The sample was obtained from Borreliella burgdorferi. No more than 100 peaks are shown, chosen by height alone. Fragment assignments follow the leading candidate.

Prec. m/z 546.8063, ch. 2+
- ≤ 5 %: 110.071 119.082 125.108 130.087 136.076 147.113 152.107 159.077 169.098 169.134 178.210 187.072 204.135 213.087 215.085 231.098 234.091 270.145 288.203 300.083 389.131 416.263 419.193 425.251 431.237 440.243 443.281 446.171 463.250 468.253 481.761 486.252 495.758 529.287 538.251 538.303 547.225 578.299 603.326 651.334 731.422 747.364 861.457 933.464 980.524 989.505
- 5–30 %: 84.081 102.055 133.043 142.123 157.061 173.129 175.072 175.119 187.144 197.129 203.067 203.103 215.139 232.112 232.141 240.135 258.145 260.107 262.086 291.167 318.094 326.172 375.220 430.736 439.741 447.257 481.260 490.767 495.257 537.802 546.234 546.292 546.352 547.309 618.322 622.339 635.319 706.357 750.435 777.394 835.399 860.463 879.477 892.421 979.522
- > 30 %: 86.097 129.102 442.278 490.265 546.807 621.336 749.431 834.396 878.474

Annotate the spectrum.
175.12 y1 +R | 749.43 y6 | 375.22 y6(2+) | 878.47 y7 +E | 439.74 y7(2+) | 979.52 y8 +T | 490.27 y8(2+) | 215.14 b2 +LT | 860.46 y7-H2O | 430.74 y7-H2O(2+) | 481.26 y8-H2O(2+) | 197.13 b2-H2O | 326.17 b3-H2O | 187.14 a2 | 537.80 precursor-H2O(2+) | 546.81 precursor(2+) | 84.08 imm. K-NH3 | 86.10 imm. L/I | 102.06 imm. E | 431.24 y7-H2O(2+) M+1 | 440.24 y7(2+) M+1 | 481.76 y8-H2O(2+) M+1 | 490.77 y8(2+) M+1 | 538.30 precursor-H2O(2+) M+1 | 547.31 precursor(2+) M+1 | 750.44 y6 M+1 | 861.46 y7-H2O M+1 | 879.48 y7 M+1 | 980.52 y8 M+1

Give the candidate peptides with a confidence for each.
* LTEIN[Deamidated]AFKR, 0.99

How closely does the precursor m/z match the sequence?
The calculated m/z equals 546.8060; accordingly, the error equals +0.5 ppm.

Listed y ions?
y1, y6, y7 and y8.

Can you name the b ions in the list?
b2.

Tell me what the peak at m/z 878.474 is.
m/z 878.474 represents y7, namely the last 7 residues (EINAFKR), charge 1+.